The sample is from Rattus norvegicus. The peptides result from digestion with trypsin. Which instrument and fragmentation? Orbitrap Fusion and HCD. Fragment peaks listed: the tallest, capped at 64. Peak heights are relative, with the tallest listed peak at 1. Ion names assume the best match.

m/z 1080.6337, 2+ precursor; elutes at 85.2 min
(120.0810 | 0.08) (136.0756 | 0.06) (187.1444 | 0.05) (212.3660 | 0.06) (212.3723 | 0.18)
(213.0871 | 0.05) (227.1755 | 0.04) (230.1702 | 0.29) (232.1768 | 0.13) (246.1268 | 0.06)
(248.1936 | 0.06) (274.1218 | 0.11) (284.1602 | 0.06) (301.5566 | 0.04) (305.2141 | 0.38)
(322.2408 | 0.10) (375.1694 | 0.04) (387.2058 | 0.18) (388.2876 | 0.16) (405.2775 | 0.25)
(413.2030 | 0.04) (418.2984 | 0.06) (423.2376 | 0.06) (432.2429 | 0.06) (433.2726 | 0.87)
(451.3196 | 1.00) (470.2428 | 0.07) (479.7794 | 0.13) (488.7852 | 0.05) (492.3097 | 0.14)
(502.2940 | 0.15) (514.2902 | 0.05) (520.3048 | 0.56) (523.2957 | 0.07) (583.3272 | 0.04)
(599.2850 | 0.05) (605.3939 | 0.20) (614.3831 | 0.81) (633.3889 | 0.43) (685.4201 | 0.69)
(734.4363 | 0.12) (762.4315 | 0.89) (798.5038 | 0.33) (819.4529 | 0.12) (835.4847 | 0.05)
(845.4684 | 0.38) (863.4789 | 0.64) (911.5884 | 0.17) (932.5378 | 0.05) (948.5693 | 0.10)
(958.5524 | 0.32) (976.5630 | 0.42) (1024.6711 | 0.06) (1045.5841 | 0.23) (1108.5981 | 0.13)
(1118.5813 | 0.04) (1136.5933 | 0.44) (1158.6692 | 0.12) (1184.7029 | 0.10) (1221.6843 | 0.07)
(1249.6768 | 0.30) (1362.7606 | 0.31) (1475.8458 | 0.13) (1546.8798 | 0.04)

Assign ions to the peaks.
451.3196 → y1
614.3831 → y2
685.4201 → y3
798.5038 → y4
911.5884 → y5
1024.6711 → y6
1184.7029 → y7
433.2726 → b1
520.3048 → b2
633.3889 → b3
762.4315 → b4
863.4789 → b5
976.5630 → b6
1136.5933 → b7
1249.6768 → b8
1362.7606 → b9
1475.8458 → b10
1546.8798 → b11
502.2940 → b2-H2O
845.4684 → b5-H2O
958.5524 → b6-H2O
1118.5813 → b7-H2O
405.2775 → a1
492.3097 → a2
605.3939 → a3
734.4363 → a4
835.4847 → a5
948.5693 → a6
1108.5981 → a7
1221.6843 → a8
227.1755 → int(LL)
246.1268 → int(IC[Carbamidomethyl]-CO)
274.1218 → int(IC[Carbamidomethyl])
375.1694 → int(TIC[Carbamidomethyl])
387.2058 → int(IC[Carbamidomethyl]L)
136.0756 → Y immonium
305.2141 → tag ion

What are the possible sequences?
[TMTpro]-QSLETIC[Carbamidomethyl]LLLAYK[TMTpro]
How sure: 0.99

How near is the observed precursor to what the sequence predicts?
The expected m/z is 1080.6333, making the error +0.3 ppm.

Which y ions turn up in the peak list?
y1, y2, y3, y4, y5, y6 and y7.

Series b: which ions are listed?
b1, b2, b3, b4, b5, b6, b7, b8, b9, b10 and b11.